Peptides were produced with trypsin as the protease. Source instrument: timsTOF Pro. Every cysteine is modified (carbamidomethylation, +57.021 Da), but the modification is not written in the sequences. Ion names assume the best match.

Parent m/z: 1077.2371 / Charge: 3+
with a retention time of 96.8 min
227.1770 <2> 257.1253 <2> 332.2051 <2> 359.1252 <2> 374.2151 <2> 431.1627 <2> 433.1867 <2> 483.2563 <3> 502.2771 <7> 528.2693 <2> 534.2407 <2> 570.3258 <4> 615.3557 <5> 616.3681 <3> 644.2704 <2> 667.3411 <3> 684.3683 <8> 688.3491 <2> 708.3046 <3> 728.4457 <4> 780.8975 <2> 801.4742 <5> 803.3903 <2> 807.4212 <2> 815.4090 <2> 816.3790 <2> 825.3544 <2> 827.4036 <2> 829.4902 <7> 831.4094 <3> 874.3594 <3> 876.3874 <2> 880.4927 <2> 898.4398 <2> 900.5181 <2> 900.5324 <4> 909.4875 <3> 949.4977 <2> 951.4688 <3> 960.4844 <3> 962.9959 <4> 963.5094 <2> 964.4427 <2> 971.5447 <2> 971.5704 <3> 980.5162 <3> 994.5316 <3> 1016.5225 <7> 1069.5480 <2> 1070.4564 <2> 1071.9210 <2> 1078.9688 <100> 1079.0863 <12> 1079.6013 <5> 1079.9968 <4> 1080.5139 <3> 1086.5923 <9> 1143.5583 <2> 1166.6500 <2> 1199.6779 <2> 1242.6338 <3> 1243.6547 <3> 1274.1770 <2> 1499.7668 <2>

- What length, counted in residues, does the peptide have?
  30 residues.

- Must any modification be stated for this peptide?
  No, nothing to report.

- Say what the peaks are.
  [(374.2151, "y3 +QAR"), (502.2771, "y4 +Q"), (615.3557, "y5 +L"), (728.4457, "y6 +L"), (829.4902, "y7 +T"), (900.5324, "y8 +A"), (971.5704, "y9 +A"), (1086.5923, "y10 +D"), (1199.6779, "y11 +L"), (994.5316, "y18 2+"), (570.3258, "b6"), (684.3683, "b7 +N"), (909.4875, "b9 +PQ"), (980.5162, "b10 +A"), (1242.6338, "b12 +YV"), (1069.5480, "y10-NH3"), (667.3411, "b7-NH3"), (257.1253, "GAQ internal")]

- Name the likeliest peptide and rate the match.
  LGVTQANPQAYVQQYGAQLLDAATLLQQAR (firm)